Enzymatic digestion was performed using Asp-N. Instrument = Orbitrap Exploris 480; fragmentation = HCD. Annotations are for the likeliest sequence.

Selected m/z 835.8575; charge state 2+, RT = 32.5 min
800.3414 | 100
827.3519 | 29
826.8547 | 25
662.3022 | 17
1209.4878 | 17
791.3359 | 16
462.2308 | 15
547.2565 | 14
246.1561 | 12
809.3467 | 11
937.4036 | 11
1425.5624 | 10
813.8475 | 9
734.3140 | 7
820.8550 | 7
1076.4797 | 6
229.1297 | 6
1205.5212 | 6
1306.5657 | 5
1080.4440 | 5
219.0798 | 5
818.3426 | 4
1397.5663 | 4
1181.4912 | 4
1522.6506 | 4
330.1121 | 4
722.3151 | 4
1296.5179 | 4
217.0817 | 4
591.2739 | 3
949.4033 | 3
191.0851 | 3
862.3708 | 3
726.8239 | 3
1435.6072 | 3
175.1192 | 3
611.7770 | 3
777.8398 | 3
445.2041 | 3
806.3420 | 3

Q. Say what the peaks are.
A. y2 = 246.16 | y4 = 462.23 | y5 = 591.27 | y6 = 722.32 | y7 = 809.35 | y8 = 937.40 | y9++ = 547.26 | y10++ = 611.78 | y11++ = 662.30 | y12++ = 726.82 | b2 = 219.08 | b6 = 734.31 | b7 = 862.37 | b8 = 949.40 | b9 = 1080.44 | b10 = 1209.49 | b11 = 1296.52 | b12 = 1425.56 | b13++ = 791.34 | y2-NH3 = 229.13 | y4-NH3 = 445.20 | y9-NH3 = 1076.48 | y10-NH3 = 1205.52 | y11-NH3 = 1306.57 | y12-NH3 = 1435.61 | y13-NH3 = 1522.65 | b3-H2O = 330.11 | a2 = 191.09 | a10 = 1181.49 | a12 = 1397.57 | parent-H2O++ = 826.85 | parent-NH3++ = 827.35 | int(SE) = 217.08

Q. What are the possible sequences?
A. MSETERQSMESERA [99%]

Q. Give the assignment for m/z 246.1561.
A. It is y2 at m/z 246.1561: the last 2 residues (RA), charge 1+.

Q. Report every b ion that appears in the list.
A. b2, b6, b7, b8, b9, b10, b11, b12 and b13.

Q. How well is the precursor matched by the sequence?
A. Against the calculated m/z of 835.8591, the error is -1.9 ppm.